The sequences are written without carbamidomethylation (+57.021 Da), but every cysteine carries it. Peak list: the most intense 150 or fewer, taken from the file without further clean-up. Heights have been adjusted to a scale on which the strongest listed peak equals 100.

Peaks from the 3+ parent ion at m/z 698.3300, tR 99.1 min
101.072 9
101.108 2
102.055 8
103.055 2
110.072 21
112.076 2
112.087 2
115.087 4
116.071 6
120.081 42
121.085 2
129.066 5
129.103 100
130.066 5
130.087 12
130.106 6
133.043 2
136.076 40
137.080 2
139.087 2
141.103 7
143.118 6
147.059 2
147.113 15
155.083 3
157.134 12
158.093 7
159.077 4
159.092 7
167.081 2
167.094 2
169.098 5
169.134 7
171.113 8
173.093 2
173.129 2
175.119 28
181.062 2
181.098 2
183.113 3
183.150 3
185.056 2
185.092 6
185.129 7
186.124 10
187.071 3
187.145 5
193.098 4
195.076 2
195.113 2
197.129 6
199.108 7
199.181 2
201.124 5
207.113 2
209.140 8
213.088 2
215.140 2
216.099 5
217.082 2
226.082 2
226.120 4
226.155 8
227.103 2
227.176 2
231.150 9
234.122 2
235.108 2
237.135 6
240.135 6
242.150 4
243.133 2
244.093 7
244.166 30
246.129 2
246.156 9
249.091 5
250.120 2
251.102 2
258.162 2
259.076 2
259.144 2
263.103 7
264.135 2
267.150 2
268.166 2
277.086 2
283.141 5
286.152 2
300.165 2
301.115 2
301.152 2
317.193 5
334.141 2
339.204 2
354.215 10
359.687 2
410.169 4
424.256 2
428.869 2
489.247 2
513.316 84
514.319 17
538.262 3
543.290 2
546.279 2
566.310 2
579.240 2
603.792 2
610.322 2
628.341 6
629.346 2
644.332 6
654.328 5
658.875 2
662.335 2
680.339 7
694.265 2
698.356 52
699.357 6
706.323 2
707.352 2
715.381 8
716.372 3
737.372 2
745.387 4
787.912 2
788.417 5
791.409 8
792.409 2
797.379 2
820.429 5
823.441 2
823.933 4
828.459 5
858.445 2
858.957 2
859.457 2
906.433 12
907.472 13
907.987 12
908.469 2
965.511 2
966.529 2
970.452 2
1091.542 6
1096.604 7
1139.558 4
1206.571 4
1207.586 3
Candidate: KFFDANYDGKDYDPVAAR with an M+1 precursor, highly likely, 85%
Mods: none | Chemical formula: C95H134N24O30 | Intensity explained: 32% | Species: Homo sapiens | Stretches of unproven order: K1-D4, A5-Y7, G9-K10, P14-V15
Annotation:
y1	175.119
y2	246.156
y3	317.193
y5	513.316
y6	628.341
y7	791.409
y8	906.433
y10	1091.542
y10^2	546.279
y11	1206.571
y11^2	603.792
b4	538.262
y1-NH3	158.093
y3-NH3	300.165
b2-H2O	258.162
b2-NH3	259.144
b6-NH3	706.323
a1	101.108
VAA internal	242.150
PVA internal	268.166
DAN internal	301.115
DGK internal	301.152
FDA internal	334.141
PVAA internal	339.204
FFD internal	410.169
R-NH3 immonium	112.087
F immonium	120.081
Y immonium	136.076
F immonium iso1	121.085
Y immonium iso1	137.080
y5 iso1	514.319
y6 iso1	629.346
y7 iso1	792.409

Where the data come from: The sample was sourced from Homo sapiens. Sample details: material: peripheral blood mononuclear cells; treatment: inflammatory stimulation; extract: cytoplasmic protein fraction; method: Q Exactive, shotgun LC-MS/MS. Peptides were produced with trypsin as the protease. Precursors were fragmented using HCD.